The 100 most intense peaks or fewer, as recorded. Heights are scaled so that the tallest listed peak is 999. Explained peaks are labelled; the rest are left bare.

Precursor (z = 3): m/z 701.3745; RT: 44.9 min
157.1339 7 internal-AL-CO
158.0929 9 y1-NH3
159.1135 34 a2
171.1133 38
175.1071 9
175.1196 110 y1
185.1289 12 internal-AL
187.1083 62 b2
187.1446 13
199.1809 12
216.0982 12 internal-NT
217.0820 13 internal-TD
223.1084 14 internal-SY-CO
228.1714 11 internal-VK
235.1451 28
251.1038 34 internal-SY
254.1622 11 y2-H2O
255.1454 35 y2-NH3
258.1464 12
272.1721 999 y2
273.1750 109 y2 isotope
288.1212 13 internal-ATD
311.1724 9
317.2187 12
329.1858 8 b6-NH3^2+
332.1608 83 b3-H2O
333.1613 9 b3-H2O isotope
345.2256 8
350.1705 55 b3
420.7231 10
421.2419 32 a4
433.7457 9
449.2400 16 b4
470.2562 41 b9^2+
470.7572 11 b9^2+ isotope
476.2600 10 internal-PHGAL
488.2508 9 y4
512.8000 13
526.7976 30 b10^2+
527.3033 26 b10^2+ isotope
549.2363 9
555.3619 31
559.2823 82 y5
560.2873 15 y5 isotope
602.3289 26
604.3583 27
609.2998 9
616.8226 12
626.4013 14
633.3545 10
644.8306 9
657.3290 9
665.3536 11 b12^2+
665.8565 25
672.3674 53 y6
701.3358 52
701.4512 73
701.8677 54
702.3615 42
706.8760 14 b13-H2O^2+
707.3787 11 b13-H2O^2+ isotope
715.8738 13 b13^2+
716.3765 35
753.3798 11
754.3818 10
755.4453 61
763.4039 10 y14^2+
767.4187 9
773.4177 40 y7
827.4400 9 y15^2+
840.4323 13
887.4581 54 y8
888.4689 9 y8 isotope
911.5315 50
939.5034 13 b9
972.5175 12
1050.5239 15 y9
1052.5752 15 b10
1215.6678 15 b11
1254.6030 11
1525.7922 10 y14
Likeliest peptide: VSYVKPHGALYNTIATDPR
How sure: very strong
Mods: none
Precursor error: +2.9 ppm
Matched intensity: 74%
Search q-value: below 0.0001
Taxon: Paracoccus denitrificans
Precursor neutral mass: 2101.102 Da

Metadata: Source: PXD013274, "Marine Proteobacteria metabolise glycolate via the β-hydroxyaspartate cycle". The origin of the sample is Paracoccus denitrificans PD1222. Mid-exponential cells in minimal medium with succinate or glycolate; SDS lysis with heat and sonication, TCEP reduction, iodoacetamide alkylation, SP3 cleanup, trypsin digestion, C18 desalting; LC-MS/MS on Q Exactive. Sample conditions: strain: PD1222; material: cells; time: mid-exponential phase; extract: SDS lysate, tryptic peptides (SP3). Proteins were proteolysed with trypsin. Data were collected on Q Exactive.